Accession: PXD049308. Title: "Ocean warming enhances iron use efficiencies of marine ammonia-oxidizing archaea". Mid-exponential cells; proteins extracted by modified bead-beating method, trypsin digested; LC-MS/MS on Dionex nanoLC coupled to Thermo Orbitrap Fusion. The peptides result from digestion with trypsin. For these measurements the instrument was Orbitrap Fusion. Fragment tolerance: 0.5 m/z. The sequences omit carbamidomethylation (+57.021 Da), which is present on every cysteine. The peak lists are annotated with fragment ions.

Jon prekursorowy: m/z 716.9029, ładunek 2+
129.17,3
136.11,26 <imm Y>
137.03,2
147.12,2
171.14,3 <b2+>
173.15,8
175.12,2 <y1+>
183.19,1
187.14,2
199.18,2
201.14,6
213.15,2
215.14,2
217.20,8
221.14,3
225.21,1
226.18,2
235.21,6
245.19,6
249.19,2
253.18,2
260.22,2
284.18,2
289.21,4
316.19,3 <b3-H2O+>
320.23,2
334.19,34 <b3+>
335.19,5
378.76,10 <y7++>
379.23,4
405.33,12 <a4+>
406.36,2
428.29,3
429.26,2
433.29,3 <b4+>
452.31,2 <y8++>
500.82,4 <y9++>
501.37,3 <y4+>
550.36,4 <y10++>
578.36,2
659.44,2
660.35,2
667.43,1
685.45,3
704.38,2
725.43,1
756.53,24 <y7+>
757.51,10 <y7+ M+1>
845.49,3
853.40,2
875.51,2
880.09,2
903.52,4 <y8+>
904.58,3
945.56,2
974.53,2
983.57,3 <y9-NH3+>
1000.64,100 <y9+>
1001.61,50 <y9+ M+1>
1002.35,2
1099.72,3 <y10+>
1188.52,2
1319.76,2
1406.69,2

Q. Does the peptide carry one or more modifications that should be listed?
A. No, there is none to report.

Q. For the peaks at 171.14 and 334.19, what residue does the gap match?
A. The match is tyrosine (Y): gap 163.05, residue mass 163.06.

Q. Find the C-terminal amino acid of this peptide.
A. Arginine (R)

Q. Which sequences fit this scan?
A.
  IGYVPFPGTLNVR | 0.99